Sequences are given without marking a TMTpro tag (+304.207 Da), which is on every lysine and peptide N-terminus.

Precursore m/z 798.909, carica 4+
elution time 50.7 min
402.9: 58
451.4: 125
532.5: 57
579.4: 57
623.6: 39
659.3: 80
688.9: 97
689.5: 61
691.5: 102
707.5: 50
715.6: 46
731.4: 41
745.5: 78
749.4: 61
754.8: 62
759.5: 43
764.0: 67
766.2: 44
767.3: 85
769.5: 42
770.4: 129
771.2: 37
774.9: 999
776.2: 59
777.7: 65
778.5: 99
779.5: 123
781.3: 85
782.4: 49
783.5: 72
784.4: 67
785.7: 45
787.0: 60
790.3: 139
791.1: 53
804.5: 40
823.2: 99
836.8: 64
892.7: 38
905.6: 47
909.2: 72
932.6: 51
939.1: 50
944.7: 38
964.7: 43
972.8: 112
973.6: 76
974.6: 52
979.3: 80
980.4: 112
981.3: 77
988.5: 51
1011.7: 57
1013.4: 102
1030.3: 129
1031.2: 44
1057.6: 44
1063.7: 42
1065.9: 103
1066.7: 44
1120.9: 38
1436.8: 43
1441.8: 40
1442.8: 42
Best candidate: DSALIQMADGNQSQLAMNHLNGQK
Probability: 90%
PTMs: only the fixed ones; Molecular formula: C121[13C]14H224N36[15N]4O44S2; Calculated monoisotopic mass: 3191.6313 Da; Share of listed intensity explained: 41%; Bonds covered: 11 of 23; Taxon: Homo sapiens; Measured neutral mass: 3191.607 Da; Order not shown by the fragments: D1-L4, G10-Q12, Q14-L15, A16-G22
What each peak is: 451.4 [y(1)]; 579.4 [y(2)]; 659.3 [y(9)^2]; 779.5 [y(11)^2]; 823.2 [y(12)^2]; 972.8 [y(15)^2]; 1030.3 [y(16)^2]; 1065.9 [y(17)^2]; 691.5 [b(4)]; 804.5 [b(5)]; 932.6 [b(6)]; 1063.7 [b(7)]; 774.9 [b(12)^2]; 939.1 [b(15)^2]

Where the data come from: The analysed material came from Homo sapiens. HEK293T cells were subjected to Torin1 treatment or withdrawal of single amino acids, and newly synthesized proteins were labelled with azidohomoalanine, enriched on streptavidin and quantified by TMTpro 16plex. Conditions of this sample: strain: HEK293T; material: cultured cells; extract: AHA-labelled newly synthesized proteins, streptavidin enrichment. Digestion was done with trypsin. Instrument and fragmentation method: Orbitrap Fusion Lumos, CID. Fragments were measured at unit resolution, so match them within 0.5 m/z.